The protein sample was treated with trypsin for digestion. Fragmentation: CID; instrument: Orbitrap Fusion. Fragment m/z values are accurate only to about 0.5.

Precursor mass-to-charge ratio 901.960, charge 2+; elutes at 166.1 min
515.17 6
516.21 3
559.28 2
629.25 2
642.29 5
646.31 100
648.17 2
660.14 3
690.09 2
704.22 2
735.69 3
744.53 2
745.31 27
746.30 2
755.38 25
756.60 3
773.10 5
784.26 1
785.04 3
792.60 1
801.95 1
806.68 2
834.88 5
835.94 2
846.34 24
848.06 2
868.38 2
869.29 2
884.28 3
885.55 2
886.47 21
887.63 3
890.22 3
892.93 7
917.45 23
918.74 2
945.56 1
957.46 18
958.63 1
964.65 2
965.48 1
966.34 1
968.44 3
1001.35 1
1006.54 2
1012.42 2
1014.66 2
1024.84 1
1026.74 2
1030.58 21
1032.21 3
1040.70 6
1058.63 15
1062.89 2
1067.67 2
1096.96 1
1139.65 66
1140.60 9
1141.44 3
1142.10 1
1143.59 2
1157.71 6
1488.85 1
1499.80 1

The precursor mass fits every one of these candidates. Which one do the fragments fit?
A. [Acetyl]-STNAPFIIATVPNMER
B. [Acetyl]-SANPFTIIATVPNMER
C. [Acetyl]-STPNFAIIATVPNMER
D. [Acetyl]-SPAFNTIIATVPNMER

Candidate B: [Acetyl]-SANPFTIIATVPNMER. The counts of b and y ions that match are 14 for A, 18 for B, 14 for C and 15 for D.

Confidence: 0.99
Ions assigned:
ion	m/z
b5	559.28
b6-H2O	642.29
y5	646.31
b6	660.14
y6 or a7	745.31
b7-H2O	755.38
y7	846.34
b8	886.47
b8 13C	887.63
p-H2O++	892.93
y8	917.45
b9	957.46
b9 13C	958.63
y9-H2O	1012.42
y9	1030.58
b10-H2O	1040.70
b10	1058.63
b11-H2O	1139.65
b11	1157.71